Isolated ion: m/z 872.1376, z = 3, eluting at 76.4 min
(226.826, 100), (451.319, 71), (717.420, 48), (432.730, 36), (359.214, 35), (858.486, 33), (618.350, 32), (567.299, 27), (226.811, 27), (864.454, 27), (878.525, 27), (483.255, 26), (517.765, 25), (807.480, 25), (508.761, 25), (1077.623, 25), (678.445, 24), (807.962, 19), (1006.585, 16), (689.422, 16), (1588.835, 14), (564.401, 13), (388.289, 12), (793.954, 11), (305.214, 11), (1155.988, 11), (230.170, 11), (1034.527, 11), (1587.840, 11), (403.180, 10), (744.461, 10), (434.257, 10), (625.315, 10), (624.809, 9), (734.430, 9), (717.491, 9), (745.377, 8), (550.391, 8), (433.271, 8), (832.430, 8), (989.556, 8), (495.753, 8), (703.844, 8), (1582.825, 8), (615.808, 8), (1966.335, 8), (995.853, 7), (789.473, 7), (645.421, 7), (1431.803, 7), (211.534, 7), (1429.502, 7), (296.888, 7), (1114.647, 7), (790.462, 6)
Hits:
  (+304.21)-GAANVM(+15.99)TSVDASLAQAENLK(+304.21)	0.99
Mods: a TMTpro tag on the N-terminus, oxidation on M6 and a TMTpro tag on K20; Theoretical neutral mass: 2613.3929 Da; Share of listed intensity explained: 39%; Species: Bdellovibrio bacteriovorus; Precursor neutral mass: 2613.391 Da; Order taken from the database: G1-A2, A3-N4, T7-L13
Annotated peaks:
mz,ion
451.319,y1
564.401,y2
678.445,y3
807.480,y4
878.525,y5
1006.585,y6
1077.623,y7
433.271,b2
618.350,b4
717.420,b5
864.454,b6
789.473,y4-H2O
790.462,y4-NH3
989.556,y6-NH3
1034.527,b8-H2O
689.422,a5
403.180,int(TSVD)
305.214,intact tag

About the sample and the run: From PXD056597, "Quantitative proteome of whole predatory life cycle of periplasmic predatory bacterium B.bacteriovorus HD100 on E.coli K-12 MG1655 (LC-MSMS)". The sample comes from Bdellovibrio bacteriovorus HD100. Protein digestion was performed with trypsin. Data were collected on Orbitrap Fusion Lumos.